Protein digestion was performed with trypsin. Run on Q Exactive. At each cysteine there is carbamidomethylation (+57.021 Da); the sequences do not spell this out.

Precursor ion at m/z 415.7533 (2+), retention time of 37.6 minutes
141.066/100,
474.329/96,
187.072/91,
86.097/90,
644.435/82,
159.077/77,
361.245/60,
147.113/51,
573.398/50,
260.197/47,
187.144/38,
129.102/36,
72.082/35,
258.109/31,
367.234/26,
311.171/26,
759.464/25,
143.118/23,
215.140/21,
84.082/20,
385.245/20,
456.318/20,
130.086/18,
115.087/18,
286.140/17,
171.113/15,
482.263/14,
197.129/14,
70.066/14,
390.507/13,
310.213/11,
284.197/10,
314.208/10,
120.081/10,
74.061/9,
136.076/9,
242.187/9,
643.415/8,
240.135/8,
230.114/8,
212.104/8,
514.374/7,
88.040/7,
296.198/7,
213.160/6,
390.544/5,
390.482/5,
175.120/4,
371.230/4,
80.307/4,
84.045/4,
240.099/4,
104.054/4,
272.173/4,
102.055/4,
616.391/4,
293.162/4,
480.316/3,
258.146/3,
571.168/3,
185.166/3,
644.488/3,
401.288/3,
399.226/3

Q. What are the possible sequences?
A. {"ADAVLTLK": "secure"}

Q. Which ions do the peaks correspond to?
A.
147.113: y1
260.197: y2
361.245: y3
474.329: y4
573.398: y5
644.435: y6
759.464: y7
187.072: b2
258.109: b3
129.102: y1-H2O
130.086: y1-NH3
242.187: y2-H2O
456.318: y4-H2O
314.208: y6-NH3++
371.230: y7-H2O++
240.099: b3-H2O
159.077: a2
230.114: a3
143.118: int(AV-CO)
171.113: int(AV)
185.166: int(VL-CO)
187.144: int(LT-CO)
197.129: int(LT-H2O)
213.160: int(VL)
215.140: int(LT)
284.197: int(AVL)
286.140: int(DAV)
385.245: int(AVLT)
399.226: int(DAVL)
72.082: imm(V)
74.061: imm(T)
84.082: imm(K-NH3)
86.097: imm(L/I)
88.040: imm(D)

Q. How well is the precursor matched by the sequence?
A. A theoretical m/z of 415.7527 puts the error at +1.4 ppm.

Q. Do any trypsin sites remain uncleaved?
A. Missed sites: 0.

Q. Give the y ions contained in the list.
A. y1, y2, y3, y4, y5, y6 and y7.

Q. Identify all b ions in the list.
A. b2 and b3.